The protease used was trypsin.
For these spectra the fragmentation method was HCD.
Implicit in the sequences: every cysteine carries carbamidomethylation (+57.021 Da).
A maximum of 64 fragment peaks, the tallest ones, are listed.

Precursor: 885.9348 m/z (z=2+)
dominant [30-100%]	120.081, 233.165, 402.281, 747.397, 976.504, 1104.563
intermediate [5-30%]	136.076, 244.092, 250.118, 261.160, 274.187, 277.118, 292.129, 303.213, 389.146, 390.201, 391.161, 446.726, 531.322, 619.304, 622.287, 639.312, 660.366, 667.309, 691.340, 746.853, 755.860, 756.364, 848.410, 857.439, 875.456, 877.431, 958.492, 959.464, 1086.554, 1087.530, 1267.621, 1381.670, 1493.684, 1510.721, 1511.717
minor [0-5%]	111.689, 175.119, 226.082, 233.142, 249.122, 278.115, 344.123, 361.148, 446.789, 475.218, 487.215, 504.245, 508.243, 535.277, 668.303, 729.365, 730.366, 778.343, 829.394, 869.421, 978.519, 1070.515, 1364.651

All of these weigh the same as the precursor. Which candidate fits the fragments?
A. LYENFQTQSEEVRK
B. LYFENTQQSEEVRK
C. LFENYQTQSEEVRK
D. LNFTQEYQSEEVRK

Answer: C
Matched b and y fragment ions: 10 for A, 9 for B, 18 for C and 7 for D.

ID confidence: 0.99
Ion assignments:
mz,ion
976.50,y8
233.17,a2
120.08,F immonium
747.40,y6
1104.56,y9
402.28,y3
261.16,b2
875.46,y7
1087.53,y9-NH3
1267.62,y10
1381.67,y11
531.32,y4
303.21,y2
277.12,FE internal
136.08,Y immonium
660.37,y5
691.34,y11++
1511.72,y12 M+1
391.16,FEN internal
667.31,b5
1510.72,y12
857.44,y7-H2O
244.09,EN internal
1086.55,y9-H2O
756.36,y12++ M+1
958.49,y8-H2O
1493.68,y12-NH3
755.86,y12++
250.12,NY-CO internal
746.85,y12-H2O++
390.20,b3
292.13,YQ internal
639.31,a5
829.39,y13++
730.37,y6-NH3
504.25,b4
249.12,FE-CO internal
226.08,EN-H2O internal
778.34,b6-NH3
487.22,b4-NH3
278.12,NY internal
1364.65,y11-NH3